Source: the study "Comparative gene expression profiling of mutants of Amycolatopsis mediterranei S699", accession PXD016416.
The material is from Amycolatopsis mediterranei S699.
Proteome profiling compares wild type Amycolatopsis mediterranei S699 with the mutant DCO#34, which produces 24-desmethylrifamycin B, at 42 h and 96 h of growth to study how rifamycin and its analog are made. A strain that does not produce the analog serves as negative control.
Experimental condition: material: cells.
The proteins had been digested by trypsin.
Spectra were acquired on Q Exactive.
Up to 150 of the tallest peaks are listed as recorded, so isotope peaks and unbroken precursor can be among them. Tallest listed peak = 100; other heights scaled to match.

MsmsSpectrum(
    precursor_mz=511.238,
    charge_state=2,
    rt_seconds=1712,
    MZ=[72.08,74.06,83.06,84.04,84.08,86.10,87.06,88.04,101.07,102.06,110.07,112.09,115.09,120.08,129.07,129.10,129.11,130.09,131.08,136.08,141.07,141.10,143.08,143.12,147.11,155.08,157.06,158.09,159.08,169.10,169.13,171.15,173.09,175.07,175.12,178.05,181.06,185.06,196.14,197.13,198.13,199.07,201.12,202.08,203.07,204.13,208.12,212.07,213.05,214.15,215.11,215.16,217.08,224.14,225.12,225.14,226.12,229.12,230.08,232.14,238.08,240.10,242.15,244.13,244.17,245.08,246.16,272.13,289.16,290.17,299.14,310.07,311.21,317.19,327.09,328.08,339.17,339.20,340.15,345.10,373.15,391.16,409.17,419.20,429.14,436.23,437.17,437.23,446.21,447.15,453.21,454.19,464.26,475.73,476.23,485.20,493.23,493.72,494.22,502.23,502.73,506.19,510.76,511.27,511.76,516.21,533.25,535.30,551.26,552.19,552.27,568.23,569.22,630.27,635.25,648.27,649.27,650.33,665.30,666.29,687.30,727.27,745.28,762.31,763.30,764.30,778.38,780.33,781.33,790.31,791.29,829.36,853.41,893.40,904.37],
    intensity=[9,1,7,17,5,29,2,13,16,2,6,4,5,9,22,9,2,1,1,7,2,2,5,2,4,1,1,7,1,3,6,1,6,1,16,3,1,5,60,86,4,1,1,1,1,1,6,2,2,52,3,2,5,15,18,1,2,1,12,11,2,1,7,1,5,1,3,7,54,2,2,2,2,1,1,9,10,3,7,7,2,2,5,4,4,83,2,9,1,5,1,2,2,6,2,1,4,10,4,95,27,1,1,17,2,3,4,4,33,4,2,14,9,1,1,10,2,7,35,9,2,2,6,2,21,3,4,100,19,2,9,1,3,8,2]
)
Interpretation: QIDNDFGGR
Estimated probability: 99%
Theoretical neutral mass: 1020.4625 Da | Matched intensity: 64% | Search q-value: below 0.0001 | Protein match: Alanine dehydrogenase (RAM_40805, A0A9R0P5D0) | Stretches of unproven order: none
Marked peaks:
175.12 y(1)
232.14 y(2)
289.16 y(3)
436.23 y(4)
551.26 y(5)
665.30 y(6)
780.33 y(7)
893.40 y(8)
242.15 b(2)
158.09 y(1)-NH3
215.11 y(2)-NH3
272.13 y(3)-NH3
419.20 y(4)-NH3
533.25 y(5)-H2O
648.27 y(6)-NH3
762.31 y(7)-H2O
763.30 y(7)-NH3
224.14 b(2)-H2O
225.12 b(2)-NH3
339.17 b(3)-H2O
340.15 b(3)-NH3
453.21 b(4)-H2O
454.19 b(4)-NH3
568.23 b(5)-H2O
569.22 b(5)-NH3
101.07 a(1)
214.15 a(2)
502.23 precursor-H2O++
201.12 int. ID-CO
202.08 int. DN-CO
229.12 int. ID
230.08 int. DN
345.10 int. DND
84.04 imm Q-NH3
86.10 imm L/I
87.06 imm N
88.04 imm D
112.09 imm R-NH3
120.08 imm F
129.11 imm R
215.16 a(2) iso1
225.14 b(2)-H2O iso1
290.17 y(3) iso1
437.23 y(4) iso1
502.73 precursor-H2O++ iso1
764.30 y(7)-NH3 iso1
781.33 y(7) iso1